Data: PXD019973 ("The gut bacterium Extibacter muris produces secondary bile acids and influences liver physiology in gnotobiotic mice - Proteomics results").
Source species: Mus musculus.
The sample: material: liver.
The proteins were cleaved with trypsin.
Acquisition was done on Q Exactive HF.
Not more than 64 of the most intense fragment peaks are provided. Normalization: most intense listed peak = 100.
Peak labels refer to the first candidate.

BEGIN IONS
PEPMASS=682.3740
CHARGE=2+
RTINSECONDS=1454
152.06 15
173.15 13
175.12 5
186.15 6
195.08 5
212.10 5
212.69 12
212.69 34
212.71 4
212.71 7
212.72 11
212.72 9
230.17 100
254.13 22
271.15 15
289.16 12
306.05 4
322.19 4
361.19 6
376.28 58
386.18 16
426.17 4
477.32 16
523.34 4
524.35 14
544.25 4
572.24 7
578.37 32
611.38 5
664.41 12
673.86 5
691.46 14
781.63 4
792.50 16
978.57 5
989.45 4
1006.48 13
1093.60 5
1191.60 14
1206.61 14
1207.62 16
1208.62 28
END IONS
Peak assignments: 230.17 cleaved tag; 254.13 b2-NH3; 271.15 b2; 376.28 y1; 386.18 b3; 426.17 b4-NH3; 477.32 y2; 544.25 a5; 572.24 b5; 578.37 y3; 673.86 precursor-NH3++; 691.46 y4; 792.50 y5; 978.57 y7; 1093.60 y8
Peptide matches: {"NRDGETLTTK(tmt)": "99%"}
Chemical formula: C53[13C]4H99N16[15N]O21; Share of listed intensity explained: 53%; Bonds covered: 7 of 9; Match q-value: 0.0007; From protein: Adrenodoxin, mitochondrial (Fdx1, P46656); Protein's organism: Mus musculus; Residues the ladder does not order: N1-R2, G4-E5